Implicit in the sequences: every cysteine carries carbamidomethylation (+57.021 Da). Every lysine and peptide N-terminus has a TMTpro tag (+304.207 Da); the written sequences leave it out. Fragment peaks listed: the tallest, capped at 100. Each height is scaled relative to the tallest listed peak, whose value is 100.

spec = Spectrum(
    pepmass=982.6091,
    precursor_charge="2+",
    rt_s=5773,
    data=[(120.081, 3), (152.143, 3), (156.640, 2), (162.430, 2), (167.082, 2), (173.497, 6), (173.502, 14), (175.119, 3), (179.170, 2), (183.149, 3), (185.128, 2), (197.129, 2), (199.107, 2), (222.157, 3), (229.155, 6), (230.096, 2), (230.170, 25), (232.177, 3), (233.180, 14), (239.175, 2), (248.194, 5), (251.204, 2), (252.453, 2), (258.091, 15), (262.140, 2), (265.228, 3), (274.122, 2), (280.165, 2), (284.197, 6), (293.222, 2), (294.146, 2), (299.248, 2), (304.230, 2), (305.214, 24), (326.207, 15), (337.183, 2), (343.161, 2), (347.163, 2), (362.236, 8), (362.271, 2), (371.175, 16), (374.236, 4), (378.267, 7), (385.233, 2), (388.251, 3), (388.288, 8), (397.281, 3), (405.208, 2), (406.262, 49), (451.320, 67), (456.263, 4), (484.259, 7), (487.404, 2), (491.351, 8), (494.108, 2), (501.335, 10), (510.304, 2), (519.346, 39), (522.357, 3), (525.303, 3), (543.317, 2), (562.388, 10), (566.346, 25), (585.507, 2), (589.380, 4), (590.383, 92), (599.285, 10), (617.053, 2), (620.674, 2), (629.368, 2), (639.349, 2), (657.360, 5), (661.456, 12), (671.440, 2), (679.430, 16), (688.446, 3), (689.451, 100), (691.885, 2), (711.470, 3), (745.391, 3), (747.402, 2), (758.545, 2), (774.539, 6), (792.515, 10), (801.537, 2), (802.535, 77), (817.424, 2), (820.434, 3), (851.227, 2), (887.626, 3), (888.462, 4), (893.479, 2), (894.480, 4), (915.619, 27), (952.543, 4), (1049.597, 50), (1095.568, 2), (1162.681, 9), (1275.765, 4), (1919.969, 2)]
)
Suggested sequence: TIAVLLPCLLDK (high, 99%)
Mods: only the fixed ones; Bonds covered: 11 of 11; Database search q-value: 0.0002; Neutral mass: 1963.204 Da
Matched peaks: y1 = 451.320 | y2 = 566.346 | y3 = 679.430 | y4 = 792.515 | y5 = 952.543 | y6 = 1049.597 | y6^2 = 525.303 | y7 = 1162.681 | y8 = 1275.765 | b1 = 406.262 | b2 = 519.346 | b3 = 590.383 | b4 = 689.451 | b5 = 802.535 | b6 = 915.619 | b2-18 = 501.335 | b4-18 = 671.440 | a1 = 378.267 | a2 = 491.351 | a3 = 562.388 | a4 = 661.456 | a5 = 774.539 | a6 = 887.626 | IA internal = 185.128 | PC-28 internal = 230.096 | PC internal = 258.091 | CL internal = 274.122 | IAV internal = 284.197 | LPC internal = 371.175 | IAVL internal = 397.281 | LLPC internal = 484.259 | PCLLD internal = 599.285 | cleaved tag = 305.214

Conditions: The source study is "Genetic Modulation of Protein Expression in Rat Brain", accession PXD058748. Material from Rattus norvegicus was analysed. Sample details: material: whole brain. The sample was digested using trypsin. The mass spectrometer used was Orbitrap Fusion, with HCD as the fragmentation method.